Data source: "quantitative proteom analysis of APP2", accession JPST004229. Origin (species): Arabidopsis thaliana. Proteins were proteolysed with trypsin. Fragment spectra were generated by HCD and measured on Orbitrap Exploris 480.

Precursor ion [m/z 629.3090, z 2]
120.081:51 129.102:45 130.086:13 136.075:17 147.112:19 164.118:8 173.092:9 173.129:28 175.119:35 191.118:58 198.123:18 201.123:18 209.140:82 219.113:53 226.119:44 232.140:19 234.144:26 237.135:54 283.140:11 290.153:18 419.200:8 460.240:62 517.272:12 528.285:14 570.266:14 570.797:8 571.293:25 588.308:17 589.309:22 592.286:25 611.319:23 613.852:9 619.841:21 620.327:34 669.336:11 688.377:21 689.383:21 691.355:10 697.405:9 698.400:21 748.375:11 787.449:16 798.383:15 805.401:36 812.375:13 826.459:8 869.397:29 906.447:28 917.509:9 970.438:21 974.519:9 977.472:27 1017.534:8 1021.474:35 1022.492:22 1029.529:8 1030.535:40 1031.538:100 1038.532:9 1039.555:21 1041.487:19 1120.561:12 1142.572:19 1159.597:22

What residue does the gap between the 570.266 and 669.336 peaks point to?
The residue matching the gap of 99.070 is valine (V), residue mass 99.068.

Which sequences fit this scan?
1. HVADFVEPESK (prob. 0.99)

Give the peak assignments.
209.140 is a2 | 460.240 is y4 | 237.135 is b2 | 120.081 is imm(F) | 129.102 is y1-18 | 1021.474 is y9 | 234.144 is y2 | 147.112 is y1 | 798.383 is b7 | 570.266 is b5 | 130.086 is y1-17 | 1120.561 is y10 | 669.336 is b6

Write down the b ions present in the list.
b2, b5, b6 and b7.

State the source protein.
Alpha-glucan water dikinase 1, chloroplastic (GWD1, Q9SAC6), residues 320 to 330; number of other genes with the same peptide: 2.

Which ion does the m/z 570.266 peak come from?
m/z 570.266, ion b5, the first 5 residues (HVADF), charge 1+.